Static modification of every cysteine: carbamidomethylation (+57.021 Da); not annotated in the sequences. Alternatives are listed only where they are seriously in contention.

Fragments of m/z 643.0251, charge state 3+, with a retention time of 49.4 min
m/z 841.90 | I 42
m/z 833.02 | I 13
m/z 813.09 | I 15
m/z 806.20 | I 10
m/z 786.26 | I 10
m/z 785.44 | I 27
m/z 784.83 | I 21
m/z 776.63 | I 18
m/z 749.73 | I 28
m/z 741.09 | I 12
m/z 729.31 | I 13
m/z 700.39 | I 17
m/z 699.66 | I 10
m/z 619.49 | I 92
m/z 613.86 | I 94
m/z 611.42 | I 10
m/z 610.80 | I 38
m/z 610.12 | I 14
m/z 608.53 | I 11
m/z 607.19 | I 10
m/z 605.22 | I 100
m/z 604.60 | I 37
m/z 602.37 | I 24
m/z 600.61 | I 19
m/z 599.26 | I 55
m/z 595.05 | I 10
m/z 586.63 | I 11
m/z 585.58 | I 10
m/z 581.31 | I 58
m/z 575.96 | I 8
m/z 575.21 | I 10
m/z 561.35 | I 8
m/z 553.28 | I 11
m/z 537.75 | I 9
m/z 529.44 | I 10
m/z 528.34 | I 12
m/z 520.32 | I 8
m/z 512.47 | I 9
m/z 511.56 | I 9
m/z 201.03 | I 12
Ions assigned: y5 at 528.34, y7 +SN at 729.31, y10(2+) +PGR at 520.32, b13(2+) at 700.39, b15(2+) +PK at 813.09, b16(2+) +G at 841.90, a2 at 201.03
ID: DIIGIRGYPGRSNPKGRA (very likely, 90%)
Elemental formula: C83H139N29O24
Matched intensity: 13%
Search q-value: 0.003
Source protein: Lysine--tRNA ligase, cytoplasmic (krs1, Q9UUE6)
Measured neutral mass: 1926.053 Da
Residues the ladder does not order: D1-Y8, P9-R11, S12-N13, P14-K15, R17-A18

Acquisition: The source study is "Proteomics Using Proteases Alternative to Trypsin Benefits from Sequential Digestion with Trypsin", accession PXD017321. In terms of species, the sample is from Schizosaccharomyces pombe OY26. The instrument in this experiment was LTQ Orbitrap Elite; ions were fragmented by CID. MS2 resolution: low (0.5 m/z tolerance).